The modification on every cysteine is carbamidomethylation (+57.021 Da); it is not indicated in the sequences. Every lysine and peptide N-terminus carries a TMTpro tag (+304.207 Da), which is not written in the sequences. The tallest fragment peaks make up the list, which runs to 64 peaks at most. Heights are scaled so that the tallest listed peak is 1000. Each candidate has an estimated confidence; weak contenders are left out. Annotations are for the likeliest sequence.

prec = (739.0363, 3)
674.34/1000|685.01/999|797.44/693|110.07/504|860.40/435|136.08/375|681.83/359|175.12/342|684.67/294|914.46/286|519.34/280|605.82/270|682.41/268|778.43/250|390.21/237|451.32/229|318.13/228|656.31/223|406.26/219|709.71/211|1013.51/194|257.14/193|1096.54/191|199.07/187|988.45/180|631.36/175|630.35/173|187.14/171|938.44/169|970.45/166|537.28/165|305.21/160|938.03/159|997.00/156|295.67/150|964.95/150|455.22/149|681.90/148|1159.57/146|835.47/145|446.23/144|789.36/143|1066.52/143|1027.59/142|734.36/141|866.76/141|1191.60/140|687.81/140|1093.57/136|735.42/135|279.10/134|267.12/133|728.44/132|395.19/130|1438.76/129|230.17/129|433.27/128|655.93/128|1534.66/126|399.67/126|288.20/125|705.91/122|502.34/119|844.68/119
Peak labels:
  110.07 imm. H
  136.08 imm. Y
  175.12 y1
  305.21 intact tag
  318.13 SET internal
  390.21 y3
  395.19 y6++
  406.26 b1
  519.34 b2
  537.28 y4
  674.34 y5
  682.41 b3
  789.36 y6
  797.44 b4
  860.40 y7
  970.45 y8-H2O
  988.45 y8
  1013.51 b6
  1096.54 b7-H2O
Putative peptide: TIYDSETLQADHFNTR
Chance of being right: 99%
Alternatives: none
Mods: only the fixed ones
Backbone bonds with an ion: 12 of 15
Source protein: Disco-interacting protein 2 homolog B (DIP2B, Q9P265)
Position in protein: 1406-1421
Protein's organism: Homo sapiens
Peptide ends: one end was not made by the enzyme
Residues whose order the peaks leave open: S5-E6, T7-L8, N14-T15

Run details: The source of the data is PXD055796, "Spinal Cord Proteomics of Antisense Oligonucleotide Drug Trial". Sample from Homo sapiens. Recorded for this sample: run type: fraction series; material: spinal cord tissue; extract: high-pH reversed-phase peptide fraction; fraction: 57. Proteolysis: trypsin. For these measurements the instrument was Orbitrap Astral and fragmentation was done by HCD.